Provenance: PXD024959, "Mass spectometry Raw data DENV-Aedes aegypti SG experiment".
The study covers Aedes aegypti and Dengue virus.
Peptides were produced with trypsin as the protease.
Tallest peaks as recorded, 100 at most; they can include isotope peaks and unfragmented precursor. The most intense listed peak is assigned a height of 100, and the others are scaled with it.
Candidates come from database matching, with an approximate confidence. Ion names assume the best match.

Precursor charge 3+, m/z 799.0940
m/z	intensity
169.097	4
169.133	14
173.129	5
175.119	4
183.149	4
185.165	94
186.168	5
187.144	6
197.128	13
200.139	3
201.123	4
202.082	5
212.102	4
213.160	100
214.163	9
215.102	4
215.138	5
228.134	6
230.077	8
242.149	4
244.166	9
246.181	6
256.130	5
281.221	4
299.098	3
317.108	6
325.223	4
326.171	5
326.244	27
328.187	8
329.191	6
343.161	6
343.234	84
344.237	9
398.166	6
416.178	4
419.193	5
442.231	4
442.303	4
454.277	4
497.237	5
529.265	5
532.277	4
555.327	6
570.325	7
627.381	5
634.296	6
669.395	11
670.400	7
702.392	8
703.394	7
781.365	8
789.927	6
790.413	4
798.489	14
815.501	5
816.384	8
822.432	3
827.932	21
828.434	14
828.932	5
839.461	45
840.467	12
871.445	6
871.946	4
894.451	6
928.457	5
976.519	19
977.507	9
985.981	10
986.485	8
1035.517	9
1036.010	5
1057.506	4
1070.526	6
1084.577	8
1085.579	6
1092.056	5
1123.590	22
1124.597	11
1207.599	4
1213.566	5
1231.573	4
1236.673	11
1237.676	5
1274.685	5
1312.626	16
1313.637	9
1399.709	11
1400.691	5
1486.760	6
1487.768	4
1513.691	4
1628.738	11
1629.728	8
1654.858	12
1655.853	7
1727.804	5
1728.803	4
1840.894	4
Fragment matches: y2 +VK = 246.181, y3 +P = 343.234, y4 +V = 442.303, y6 +NA = 627.381, y8 +PD = 839.461, y9 +H = 976.519, y10 +F = 1123.590, y11 +I = 1236.673, y13 +SY = 1486.760, y15 +PA = 1654.858, y15^2 = 827.932, y16^2 +S = 871.445, y18^2 +DN = 985.981, y19^2 +V = 1035.517, y20^2 +I = 1092.056, b2 +IV = 213.160, b3 +I = 326.244, y3-H2O = 325.223, y8-NH3 = 822.432, a2 = 185.165, internal PA = 169.097, internal VP-CO = 169.133, internal VP = 197.128, internal NS = 202.082, internal VD = 215.102, internal DN = 230.077, internal SPA = 256.130, internal DNS-H2O = 299.098, internal DNS = 317.108, internal IVD = 328.187, internal SPAS = 343.161, internal PDNA = 398.166, internal VDNS = 416.178, internal PASY = 419.193, internal IVDN = 442.231, internal PDNAV = 497.237, internal PASYI = 532.277, a2 13C = 186.168, b2 13C = 214.163, y3 13C = 344.237, y15^2 13C = 828.434, y15^2 13C2 = 828.932, y8 13C = 840.467, y16^2 13C = 871.946, y18^2 13C = 986.485, y19^2 13C = 1036.010, y10 13C = 1124.597, y11 13C = 1237.676, y13 13C = 1487.768, y15 13C = 1655.853
Possible identities:
1. IVIVDNSPASYIFHPDNAVPVK	0.99
Chemical formula: C111H171N27O32
Precursor mass error: +0.8 ppm
Matched intensity: 69%
Cleavages seen: 14 of 21
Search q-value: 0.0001
Precursor neutral mass: 2394.260 Da